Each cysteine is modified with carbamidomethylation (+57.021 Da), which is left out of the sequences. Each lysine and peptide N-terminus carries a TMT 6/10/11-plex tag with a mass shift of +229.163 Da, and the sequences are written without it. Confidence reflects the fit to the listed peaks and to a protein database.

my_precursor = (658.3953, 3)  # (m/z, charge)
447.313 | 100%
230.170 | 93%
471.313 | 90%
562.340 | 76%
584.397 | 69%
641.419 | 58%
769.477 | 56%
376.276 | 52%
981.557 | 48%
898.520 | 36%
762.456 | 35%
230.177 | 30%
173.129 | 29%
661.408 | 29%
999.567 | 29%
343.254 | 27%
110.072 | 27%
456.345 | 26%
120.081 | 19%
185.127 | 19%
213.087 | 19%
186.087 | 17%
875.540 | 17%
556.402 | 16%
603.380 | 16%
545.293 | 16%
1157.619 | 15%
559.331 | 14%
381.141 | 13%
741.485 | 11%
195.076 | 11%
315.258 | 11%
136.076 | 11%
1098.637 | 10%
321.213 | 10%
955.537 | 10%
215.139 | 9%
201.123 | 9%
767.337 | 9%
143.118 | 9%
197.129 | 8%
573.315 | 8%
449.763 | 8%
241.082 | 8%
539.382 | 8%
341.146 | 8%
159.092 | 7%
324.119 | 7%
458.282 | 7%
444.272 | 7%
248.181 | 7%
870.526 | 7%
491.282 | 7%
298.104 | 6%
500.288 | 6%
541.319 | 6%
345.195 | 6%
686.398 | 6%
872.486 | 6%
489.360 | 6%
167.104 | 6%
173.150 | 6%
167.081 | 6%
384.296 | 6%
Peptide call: IQIGQETVITVDAK
Assignment confidence: 99%
Modifications: only the fixed ones
Formula: C82[13C]8H155N19[15N]2O27
Intensity explained: 69%
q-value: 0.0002
Source protein: Filamin-C (FLNC, Q14315)
Measured neutral mass: 1972.164 Da
Peak assignments:
173.129 → TV-CO internal
186.087 → GQ internal
197.129 → IT-H2O internal
201.123 → TV internal
215.139 → IT internal
230.170 → intact tag
315.258 → a1
343.254 → b1
376.276 → y1
447.313 → y2
471.313 → b2
556.402 → a3
562.340 → y3
584.397 → b3
641.419 → b4
661.408 → y4
741.485 → a5
762.456 → y5
769.477 → b5
870.526 → a6
875.540 → y6
898.520 → b6
981.557 → b7-H2O
999.567 → b7
1098.637 → b8

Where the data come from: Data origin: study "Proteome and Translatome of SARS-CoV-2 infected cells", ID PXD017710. Organism of origin: Homo sapiens. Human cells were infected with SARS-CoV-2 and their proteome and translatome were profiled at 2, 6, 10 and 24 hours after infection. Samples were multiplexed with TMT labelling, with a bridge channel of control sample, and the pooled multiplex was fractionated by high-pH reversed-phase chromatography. Methanol/chloroform precipitation, urea lysis, LysC/trypsin digestion, C18 SepPak desalting, TMT labelling, pooling, high-pH reversed-phase fractionation (8 fractions); Q Exactive HF. Sample details: run type: fraction series; material: cells; fraction: 5. The digestion used trypsin. Instrument: Q Exactive HF (fragmentation by HCD).